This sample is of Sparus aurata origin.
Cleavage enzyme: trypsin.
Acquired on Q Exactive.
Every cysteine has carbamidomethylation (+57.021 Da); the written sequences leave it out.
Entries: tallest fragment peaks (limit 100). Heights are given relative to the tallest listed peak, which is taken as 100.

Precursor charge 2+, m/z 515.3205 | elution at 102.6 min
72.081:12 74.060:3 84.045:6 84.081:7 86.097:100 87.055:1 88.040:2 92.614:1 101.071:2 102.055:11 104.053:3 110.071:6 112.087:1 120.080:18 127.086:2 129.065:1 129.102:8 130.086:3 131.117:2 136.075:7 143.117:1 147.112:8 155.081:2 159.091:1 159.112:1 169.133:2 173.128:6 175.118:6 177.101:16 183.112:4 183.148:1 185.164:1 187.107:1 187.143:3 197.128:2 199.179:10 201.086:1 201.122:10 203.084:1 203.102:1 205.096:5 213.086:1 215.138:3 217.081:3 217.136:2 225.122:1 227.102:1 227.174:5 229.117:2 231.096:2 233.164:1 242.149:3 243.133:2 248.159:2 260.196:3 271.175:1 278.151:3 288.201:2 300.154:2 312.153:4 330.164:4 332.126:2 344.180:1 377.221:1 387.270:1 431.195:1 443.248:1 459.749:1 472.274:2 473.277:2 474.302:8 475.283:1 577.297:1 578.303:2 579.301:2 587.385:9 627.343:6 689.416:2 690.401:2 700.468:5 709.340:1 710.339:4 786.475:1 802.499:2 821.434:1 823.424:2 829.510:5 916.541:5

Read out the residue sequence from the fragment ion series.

Given a precursor m/z of 515.3205 and a charge of 2+, the neutral mass equals 1028.626 Da.

From the C-terminus, the y series, with water plus one proton (19.018) as its origin:
y1 175.118: +156.100 = R
y2 288.201: +113.083 = L/I
y3 387.270: +99.069 = V
y4 474.302: +87.032 = S
y5 587.385: +113.083 = L/I
y6 700.468: +113.083 = L/I
y7 829.510: +129.042 = E
y8 916.541: +87.031 = S
Last y ion to MH+: 113.09 = L/I

Reading the b ions from the N-terminus, with a proton (1.007) as the start:
b2 201.122: +200.115 = a gap that fits L/I + S, or T + V (order open)
b3 330.164: +129.042 = E
b4 443.248: +113.084 = L/I

Match = LSELISVLR, mass (calc.) = 1028.623 Da. These steps cannot tell L from I.

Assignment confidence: high
Fragment annotation:
72.081	Imm-V
84.045	Imm-E-H2O
86.097	Imm-L/I
102.055	Imm-E
112.087	Imm-R-NH3
159.112	internal SV-CO
173.128	a2+
175.118	y1+
183.112	b2-H2O+
187.107	internal SV
199.179	internal LI-CO
201.122	b2+
215.138	internal EL-CO
217.081	internal SE
225.122	internal EL-H2O
227.174	internal LI
243.133	internal EL
271.175	y2-NH3+
288.201	y2+
312.153	b3-H2O+
330.164	b3+
387.270	y3+
443.248	b4+
474.302	y4+
587.385	y5+
700.468	y6+
829.510	y7+
916.541	y8+